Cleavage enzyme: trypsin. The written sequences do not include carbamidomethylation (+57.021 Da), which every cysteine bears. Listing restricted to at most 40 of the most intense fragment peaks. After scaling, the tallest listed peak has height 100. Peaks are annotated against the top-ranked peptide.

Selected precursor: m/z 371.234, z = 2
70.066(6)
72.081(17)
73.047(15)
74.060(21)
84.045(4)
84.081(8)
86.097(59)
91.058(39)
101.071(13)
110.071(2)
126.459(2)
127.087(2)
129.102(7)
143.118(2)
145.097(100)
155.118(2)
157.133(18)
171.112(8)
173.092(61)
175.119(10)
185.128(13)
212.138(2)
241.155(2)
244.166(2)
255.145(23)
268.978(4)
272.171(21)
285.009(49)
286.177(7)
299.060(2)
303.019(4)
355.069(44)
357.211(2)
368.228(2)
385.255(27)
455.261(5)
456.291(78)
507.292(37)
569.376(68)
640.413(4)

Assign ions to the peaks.
y1 (175.119), y2 (272.171), y3 (385.255), y4 (456.291), y5 (569.376), y6 (640.413), b2 (173.092), b3 (286.177), b4 (357.211), y2-NH3 (255.145), y3-NH3 (368.228), a1 (74.060), a2 (145.097), AL-CO internal (157.133), AL internal (185.128), imm(P) (70.066), imm(L/I) (86.097)

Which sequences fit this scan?
TALALPR
ID confidence: 0.98